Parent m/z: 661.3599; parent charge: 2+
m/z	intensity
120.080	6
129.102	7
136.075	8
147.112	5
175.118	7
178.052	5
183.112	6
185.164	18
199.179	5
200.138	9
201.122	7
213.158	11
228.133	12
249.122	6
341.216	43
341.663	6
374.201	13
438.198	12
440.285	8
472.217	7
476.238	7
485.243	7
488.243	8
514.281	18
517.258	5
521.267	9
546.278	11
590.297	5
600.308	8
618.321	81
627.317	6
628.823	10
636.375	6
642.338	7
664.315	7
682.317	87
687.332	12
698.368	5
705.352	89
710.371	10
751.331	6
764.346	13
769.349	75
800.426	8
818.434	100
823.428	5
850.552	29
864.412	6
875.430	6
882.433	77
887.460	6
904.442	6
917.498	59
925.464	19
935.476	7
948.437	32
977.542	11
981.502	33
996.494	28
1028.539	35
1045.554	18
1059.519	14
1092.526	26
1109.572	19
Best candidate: LVQVLSPFSGM(+15.99)K (confidence 99%)
Modifications: oxidation on M11 | Molecular formula: C60H100N14O17S | Calculated mass: 1320.7112 Da | Error: -4.5 ppm | Share of listed intensity explained: 65% | Bond coverage: 7 of 11 | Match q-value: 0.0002 | Source protein: 2-methoxy-6-polyprenyl-1,4-benzoquinol methylase, mitochondrial (COQ5, A0A7S0VRP3) | Location: 59-70 | Neutral mass: 1320.705 Da | Residues the ladder does not order: L1-V2, P7-F8, S9-M11
Fragment assignments: 147.112 [y1], 438.198 [y4], 682.317 [y6], 341.663 [y6++], 769.349 [y7], 882.433 [y8], 981.502 [y9], 213.158 [b2], 341.216 [b3], 440.285 [b4], 129.102 [y1-H2O], 374.201 [y4-CH4SO], 521.267 [y5-CH4SO], 618.321 [y6-CH4SO], 664.315 [y6-H2O], 705.352 [y7-CH4SO], 818.434 [y8-CH4SO], 917.498 [y9-CH4SO], 1045.554 [y10-CH4SO], 1092.526 [y10-NH3], 546.278 [y10-H2O++], 185.164 [a2], 120.080 [Imm-F]

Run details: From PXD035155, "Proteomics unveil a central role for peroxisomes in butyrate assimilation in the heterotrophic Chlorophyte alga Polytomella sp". The sample is from Polytomella sp. SAG 198.80. Experimental condition: strain: SAG 198.80; material: cells; medium: HAP medium with acetate (1 gC/L); time: exponential growth phase. Enzyme used for proteolysis: trypsin. Spectrometer: Q Exactive HF.